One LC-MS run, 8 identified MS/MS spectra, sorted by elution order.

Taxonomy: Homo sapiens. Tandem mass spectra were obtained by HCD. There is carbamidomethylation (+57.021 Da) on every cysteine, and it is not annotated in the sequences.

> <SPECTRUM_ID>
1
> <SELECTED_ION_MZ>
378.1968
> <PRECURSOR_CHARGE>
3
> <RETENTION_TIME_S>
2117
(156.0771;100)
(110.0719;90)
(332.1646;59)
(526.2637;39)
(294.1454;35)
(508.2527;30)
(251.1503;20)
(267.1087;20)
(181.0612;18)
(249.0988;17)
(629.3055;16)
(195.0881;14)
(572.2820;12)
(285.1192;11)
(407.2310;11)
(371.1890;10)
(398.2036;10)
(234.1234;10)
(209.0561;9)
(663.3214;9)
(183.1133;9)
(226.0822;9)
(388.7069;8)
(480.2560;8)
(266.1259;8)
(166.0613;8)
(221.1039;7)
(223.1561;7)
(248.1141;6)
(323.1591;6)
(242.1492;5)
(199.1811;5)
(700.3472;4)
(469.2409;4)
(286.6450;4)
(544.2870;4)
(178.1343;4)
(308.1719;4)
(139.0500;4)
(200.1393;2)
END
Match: ENLLHGALEH
P(correct): 99%
Identified fragments:
mz,ion
110.0719,H immonium
156.0771,y1+
195.0881,int(HG)
223.1561,int(LH-CO)
226.0822,b2-H2O+
242.1492,int(GAL)
251.1503,int(LH)
266.1259,int(HGA)
267.1087,y2-H2O+
285.1192,y2+
308.1719,int(LHG)
323.1591,y6-H2O++
332.1646,y6++
388.7069,y7++
398.2036,y3+
469.2409,y4+
480.2560,b9-H2O++
508.2527,y5-H2O+
526.2637,y5+
663.3214,y6+

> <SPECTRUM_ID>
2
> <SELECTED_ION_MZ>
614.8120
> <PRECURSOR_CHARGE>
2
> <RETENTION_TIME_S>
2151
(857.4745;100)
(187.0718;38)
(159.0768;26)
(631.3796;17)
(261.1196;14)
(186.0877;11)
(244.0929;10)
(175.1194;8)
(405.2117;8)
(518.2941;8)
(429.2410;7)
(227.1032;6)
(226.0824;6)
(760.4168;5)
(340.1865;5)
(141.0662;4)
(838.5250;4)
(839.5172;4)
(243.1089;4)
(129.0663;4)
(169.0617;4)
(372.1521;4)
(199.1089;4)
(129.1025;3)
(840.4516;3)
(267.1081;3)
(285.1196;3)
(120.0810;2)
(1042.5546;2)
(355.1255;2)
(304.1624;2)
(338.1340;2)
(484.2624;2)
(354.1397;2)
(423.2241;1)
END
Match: DAGQPELLTER
P(correct): 99%
Identified fragments:
mz,ion
129.0663,int(AG)
159.0768,a2+
169.0617,b2-H2O+
175.1194,y1+
186.0877,int(GQ)
187.0718,b2+
199.1089,int(PE-CO)
226.0824,b3-H2O+
227.1032,int(PE)
244.0929,b3+
304.1624,y2+
340.1865,int(PEL)
354.1397,b4-H2O+
355.1255,b4-NH3+
372.1521,b4+
405.2117,y3+
429.2410,y7++
484.2624,y8-H2O++
518.2941,y4+
631.3796,y5+
760.4168,y6+
840.4516,y7-NH3+
857.4745,y7+
1042.5546,y9+

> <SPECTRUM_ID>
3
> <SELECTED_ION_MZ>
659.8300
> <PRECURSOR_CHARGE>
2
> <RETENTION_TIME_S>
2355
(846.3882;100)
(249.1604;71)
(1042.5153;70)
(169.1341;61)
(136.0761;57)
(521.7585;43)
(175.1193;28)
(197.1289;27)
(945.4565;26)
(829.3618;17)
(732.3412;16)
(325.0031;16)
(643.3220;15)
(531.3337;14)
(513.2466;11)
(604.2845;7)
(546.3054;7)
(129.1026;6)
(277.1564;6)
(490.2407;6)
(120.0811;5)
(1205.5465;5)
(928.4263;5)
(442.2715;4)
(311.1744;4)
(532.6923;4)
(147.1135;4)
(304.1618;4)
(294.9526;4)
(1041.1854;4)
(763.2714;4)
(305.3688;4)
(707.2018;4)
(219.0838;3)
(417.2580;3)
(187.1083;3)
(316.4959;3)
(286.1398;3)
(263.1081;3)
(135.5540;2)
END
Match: YLPVNQNWER
P(correct): 99%
Identified fragments:
mz,ion
136.0761,Y immonium
169.1341,int(PV-CO)
175.1193,y1+
197.1289,int(PV)
249.1604,a2+
277.1564,b2+
304.1618,y2+
311.1744,int(PVN)
490.2407,y3+
513.2466,y8-NH3++
521.7585,y8++
604.2845,y4+
732.3412,y5+
829.3618,y6-NH3+
846.3882,y6+
928.4263,y7-NH3+
945.4565,y7+
1042.5153,y8+

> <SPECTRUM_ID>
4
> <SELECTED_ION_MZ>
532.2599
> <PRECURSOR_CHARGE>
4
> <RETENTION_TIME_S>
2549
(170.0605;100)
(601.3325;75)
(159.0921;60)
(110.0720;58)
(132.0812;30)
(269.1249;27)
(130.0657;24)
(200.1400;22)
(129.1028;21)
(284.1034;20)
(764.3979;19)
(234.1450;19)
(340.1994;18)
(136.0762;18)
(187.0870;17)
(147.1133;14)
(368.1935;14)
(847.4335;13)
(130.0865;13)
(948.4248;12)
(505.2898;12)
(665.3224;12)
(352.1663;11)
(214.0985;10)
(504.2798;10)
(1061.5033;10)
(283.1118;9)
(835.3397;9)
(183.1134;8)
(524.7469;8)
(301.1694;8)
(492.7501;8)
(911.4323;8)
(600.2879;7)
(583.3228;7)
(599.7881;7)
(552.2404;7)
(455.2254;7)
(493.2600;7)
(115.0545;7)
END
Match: WNLGDHELLHM(ox)YPGNVSK
P(correct): 90%
Identified fragments:
mz,ion
110.0720,H immonium
129.1028,y1-H2O+
130.0865,y1-NH3+
136.0762,Y immonium
147.1133,y1+
159.0921,W immonium
234.1450,y2+
269.1249,int(PGN)
284.1034,b2-NH3+
301.1694,y6++
368.1935,int(PGNV)
455.2254,int(PGNVS)
492.7501,y9-CH4SO++
504.2798,y5+
524.7469,y9++
583.3228,y6-H2O+
599.7881,b10-NH3++
600.2879,b10-NH3++ iso1
601.3325,y6+
764.3979,y7+
835.3397,b7-NH3+
847.4335,y8-CH4SO+
911.4323,y8+
948.4248,b8-NH3+
1061.5033,b9-NH3+

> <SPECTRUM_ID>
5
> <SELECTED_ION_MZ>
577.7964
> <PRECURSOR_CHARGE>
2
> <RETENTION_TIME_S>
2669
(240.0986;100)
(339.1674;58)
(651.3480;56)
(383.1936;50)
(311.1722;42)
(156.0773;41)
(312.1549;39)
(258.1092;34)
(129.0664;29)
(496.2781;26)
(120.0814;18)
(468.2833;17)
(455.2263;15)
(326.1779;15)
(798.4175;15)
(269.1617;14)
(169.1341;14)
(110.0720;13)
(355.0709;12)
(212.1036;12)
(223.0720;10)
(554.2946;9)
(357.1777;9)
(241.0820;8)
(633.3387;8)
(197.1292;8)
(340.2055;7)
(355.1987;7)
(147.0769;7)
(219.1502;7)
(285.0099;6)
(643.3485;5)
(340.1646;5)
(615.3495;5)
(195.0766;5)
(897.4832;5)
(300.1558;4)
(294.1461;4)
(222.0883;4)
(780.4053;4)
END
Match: EQVFPVDALH
P(correct): 99%
Identified fragments:
mz,ion
110.0720,H immonium
120.0814,F immonium
156.0773,y1+
169.1341,int(PV-CO)
197.1292,int(PV)
240.0986,b2-H2O+
241.0820,b2-NH3+
258.1092,b2+
269.1617,y2+
300.1558,int(DAL)
312.1549,int(PVD)
326.1779,y6++
339.1674,b3-H2O+
357.1777,b3+
383.1936,int(PVDA)
455.2263,y4+
496.2781,int(PVDAL)
554.2946,y5+
633.3387,y6-H2O+
651.3480,y6+
780.4053,y7-H2O+
798.4175,y7+
897.4832,y8+

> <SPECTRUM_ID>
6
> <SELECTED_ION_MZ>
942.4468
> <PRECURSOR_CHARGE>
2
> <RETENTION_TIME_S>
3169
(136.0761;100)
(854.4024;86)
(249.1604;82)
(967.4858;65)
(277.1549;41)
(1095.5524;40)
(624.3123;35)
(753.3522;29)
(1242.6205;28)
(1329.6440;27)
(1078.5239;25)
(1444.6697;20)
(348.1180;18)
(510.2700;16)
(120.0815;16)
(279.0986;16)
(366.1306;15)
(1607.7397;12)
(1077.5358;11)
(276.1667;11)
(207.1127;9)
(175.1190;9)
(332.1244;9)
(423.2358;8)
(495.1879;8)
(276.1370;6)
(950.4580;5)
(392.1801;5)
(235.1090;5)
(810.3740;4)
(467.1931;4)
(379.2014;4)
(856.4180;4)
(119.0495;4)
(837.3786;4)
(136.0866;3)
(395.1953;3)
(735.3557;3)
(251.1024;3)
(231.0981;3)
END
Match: YLYDSFQLTENSFTR
P(correct): 99%
Identified fragments:
mz,ion
120.0815,F immonium
136.0761,Y immonium
175.1190,y1+
207.1127,int(SF-CO)
231.0981,int(TE)
235.1090,int(SF)
249.1604,a2+
251.1024,int(YD-CO)
276.1370,int(FQ)
276.1667,y2+
277.1549,b2+
279.0986,int(YD)
348.1180,int(YDS-H2O)
366.1306,int(YDS)
392.1801,int(LYD)
423.2358,y3+
510.2700,y4+
624.3123,y5+
753.3522,y6+
837.3786,y7-NH3+
854.4024,y7+
950.4580,y8-NH3+
967.4858,y8+
1077.5358,y9-H2O+
1078.5239,y9-NH3+
1095.5524,y9+
1242.6205,y10+
1329.6440,y11+
1444.6697,y12+
1607.7397,y13+

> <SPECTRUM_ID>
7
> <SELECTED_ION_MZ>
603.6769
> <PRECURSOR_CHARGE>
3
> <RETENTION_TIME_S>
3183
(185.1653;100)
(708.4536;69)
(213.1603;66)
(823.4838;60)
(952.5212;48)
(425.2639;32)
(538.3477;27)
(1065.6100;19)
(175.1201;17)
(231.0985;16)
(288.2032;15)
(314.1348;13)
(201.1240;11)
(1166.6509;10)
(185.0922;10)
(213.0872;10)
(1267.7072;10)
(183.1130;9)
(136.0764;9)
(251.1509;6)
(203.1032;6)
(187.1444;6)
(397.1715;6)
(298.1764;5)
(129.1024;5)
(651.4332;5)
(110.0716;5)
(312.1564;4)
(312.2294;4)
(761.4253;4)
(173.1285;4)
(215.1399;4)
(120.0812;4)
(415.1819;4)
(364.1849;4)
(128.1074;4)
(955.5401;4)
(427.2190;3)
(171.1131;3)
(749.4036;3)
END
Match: VLVTETTLEN(deam)GLIHLR
P(correct): 99%
Identified fragments:
mz,ion
110.0716,H immonium
171.1131,int(GL)
173.1285,int(VT-CO)
175.1201,y1+
183.1130,int(VT-H2O)
185.0922,int(TT-H2O)
185.1653,a2+
187.1444,int(TL-CO)
201.1240,int(VT)
203.1032,int(TT)
213.0872,int(TE-H2O)
213.1603,b2+
215.1399,int(TL)
231.0985,int(TE)
251.1509,int(IH)
288.2032,y2+
312.2294,b3+
415.1819,int(LEN(deam)G)
425.2639,y3+
538.3477,y4+
651.4332,y5+
708.4536,y6+
749.4036,y13++
823.4838,y7+
952.5212,y8+
1065.6100,y9+
1166.6509,y10+
1267.7072,y11+

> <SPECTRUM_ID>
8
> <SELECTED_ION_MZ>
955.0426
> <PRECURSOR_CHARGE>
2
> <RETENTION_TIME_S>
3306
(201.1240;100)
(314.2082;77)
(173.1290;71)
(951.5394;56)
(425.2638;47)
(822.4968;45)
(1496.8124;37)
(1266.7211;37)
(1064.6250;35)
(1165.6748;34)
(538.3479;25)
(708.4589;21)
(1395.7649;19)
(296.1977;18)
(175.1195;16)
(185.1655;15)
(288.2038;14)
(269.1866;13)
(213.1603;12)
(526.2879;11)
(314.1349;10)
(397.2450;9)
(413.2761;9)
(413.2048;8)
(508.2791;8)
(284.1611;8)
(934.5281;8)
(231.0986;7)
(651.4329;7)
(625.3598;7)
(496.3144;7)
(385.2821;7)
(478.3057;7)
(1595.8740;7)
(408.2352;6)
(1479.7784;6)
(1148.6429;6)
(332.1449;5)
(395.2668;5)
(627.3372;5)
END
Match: TVLVTETTLENGLIHLR
P(correct): 99%
Identified fragments:
mz,ion
173.1290,a2+
175.1195,y1+
185.1655,int(VL-CO)
201.1240,b2+
213.1603,int(VL)
231.0986,int(TE)
288.2038,y2+
296.1977,b3-H2O+
314.1349,int(TET-H2O)
314.2082,b3+
332.1449,int(TET)
385.2821,a4+
395.2668,b4-H2O+
408.2352,y3-NH3+
413.2761,b4+
425.2638,y3+
496.3144,b5-H2O+
538.3479,y4+
625.3598,b6-H2O+
651.4329,y5+
708.4589,y6+
822.4968,y7+
951.5394,y8+
1064.6250,y9+
1148.6429,y10-NH3+
1165.6748,y10+
1266.7211,y11+
1395.7649,y12+
1479.7784,y13-NH3+
1496.8124,y13+
1595.8740,y14+